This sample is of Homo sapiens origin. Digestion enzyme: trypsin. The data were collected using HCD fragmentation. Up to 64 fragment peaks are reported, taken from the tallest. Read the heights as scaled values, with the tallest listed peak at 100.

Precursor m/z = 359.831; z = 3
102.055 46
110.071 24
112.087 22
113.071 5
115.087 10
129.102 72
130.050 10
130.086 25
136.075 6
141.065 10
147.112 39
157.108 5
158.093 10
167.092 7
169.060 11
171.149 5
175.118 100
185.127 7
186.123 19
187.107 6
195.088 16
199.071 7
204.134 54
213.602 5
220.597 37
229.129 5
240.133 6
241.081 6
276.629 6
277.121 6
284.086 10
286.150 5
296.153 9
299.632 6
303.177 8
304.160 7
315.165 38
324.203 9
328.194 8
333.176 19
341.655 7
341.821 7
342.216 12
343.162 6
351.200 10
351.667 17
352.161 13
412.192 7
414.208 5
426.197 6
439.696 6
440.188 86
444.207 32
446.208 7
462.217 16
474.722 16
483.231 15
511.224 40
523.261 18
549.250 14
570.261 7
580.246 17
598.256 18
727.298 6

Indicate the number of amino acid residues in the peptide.
Length: 10 residues.

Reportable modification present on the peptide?
No, none to report.

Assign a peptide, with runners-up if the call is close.
EGDRASEEGK
ID confidence: 99%

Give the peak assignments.
* 102.055 = a1
* 112.087 = imm R-NH3
* 129.102 = y1-H2O
* 130.086 = y1-NH3
* 147.112 = y1
* 167.092 = y3 2+
* 169.060 = b2-H2O
* 186.123 = y2-H2O
* 187.107 = y2-NH3
* 204.134 = y2
* 220.597 = b4-H2O 2+
* 284.086 = b3-H2O
* 299.632 = b6-H2O 2+
* 315.165 = y3-H2O
* 333.176 = y3
* 440.188 = b4-H2O
* 444.207 = y4-H2O
* 446.208 = y8 2+
* 462.217 = y4
* 474.722 = y9 2+
* 511.224 = b5-H2O
* 549.250 = y5
* 598.256 = b6-H2O
* 727.298 = b7-H2O